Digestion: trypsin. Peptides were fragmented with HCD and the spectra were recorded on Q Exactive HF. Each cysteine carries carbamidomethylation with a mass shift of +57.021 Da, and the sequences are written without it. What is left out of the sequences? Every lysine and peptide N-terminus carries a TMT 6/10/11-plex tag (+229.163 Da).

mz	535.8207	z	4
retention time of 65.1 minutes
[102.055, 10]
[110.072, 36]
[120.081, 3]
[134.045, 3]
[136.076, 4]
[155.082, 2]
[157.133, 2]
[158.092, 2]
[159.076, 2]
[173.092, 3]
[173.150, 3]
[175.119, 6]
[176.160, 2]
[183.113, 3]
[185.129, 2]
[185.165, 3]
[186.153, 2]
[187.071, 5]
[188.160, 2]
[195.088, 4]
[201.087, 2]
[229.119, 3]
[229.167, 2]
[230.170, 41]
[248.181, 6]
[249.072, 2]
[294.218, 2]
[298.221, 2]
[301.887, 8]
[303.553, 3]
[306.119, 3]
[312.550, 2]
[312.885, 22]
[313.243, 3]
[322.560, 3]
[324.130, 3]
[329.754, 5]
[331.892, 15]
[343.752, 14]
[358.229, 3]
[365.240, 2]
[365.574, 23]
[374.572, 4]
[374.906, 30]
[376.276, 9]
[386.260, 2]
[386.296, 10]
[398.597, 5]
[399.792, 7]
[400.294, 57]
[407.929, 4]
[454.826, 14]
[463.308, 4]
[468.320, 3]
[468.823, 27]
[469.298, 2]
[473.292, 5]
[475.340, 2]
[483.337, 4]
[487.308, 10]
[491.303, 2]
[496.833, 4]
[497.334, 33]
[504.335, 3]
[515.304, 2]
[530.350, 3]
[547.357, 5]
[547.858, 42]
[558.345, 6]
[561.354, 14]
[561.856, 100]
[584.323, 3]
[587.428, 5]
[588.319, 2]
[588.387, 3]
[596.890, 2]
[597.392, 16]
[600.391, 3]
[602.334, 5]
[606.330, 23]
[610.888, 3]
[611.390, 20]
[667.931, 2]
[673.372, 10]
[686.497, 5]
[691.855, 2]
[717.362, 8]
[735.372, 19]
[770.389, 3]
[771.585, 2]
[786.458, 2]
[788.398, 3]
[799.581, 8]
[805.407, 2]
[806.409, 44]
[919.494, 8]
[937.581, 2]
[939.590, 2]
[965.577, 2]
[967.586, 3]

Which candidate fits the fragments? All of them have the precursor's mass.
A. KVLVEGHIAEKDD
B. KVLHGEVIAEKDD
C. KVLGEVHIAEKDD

B = KVLHGEVIAEKDD. Matched b and y ions stand at 16 for A, 22 for B and 16 for C.

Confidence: high
Fragment ions: 102.055 = imm. E; 110.072 = imm. H; 134.045 = y1; 157.133 = int. IA-CO; 159.076 = int. GE-CO; 173.092 = int. AE-CO; 185.129 = int. IA; 187.071 = int. GE; 195.088 = int. HG; 201.087 = int. AE; 229.119 = int. EV; 230.170 = intact tag; 249.072 = y2; 294.218 = b1++; 306.119 = int. HGE-H2O; 312.885 = b4+++; 324.130 = int. HGE; 331.892 = b5+++; 343.752 = b2++; 374.906 = b6+++; 400.294 = b3++; 407.929 = b7+++; 468.823 = b4++; 469.298 = b9+++; 473.292 = int. KD; 487.308 = int. EK; 497.334 = b5++; 558.345 = int. AEK; 561.856 = b6++; 584.323 = int. EKD-H2O; 587.428 = b1; 588.319 = y3-H2O; 602.334 = int. EKD; 606.330 = y3; 611.390 = b7++; 667.931 = b8++; 673.372 = int. AEKD; 686.497 = b2; 717.362 = y4-H2O; 735.372 = y4; 771.585 = a3; 788.398 = y5-H2O; 799.581 = b3; 806.409 = y5; 919.494 = y6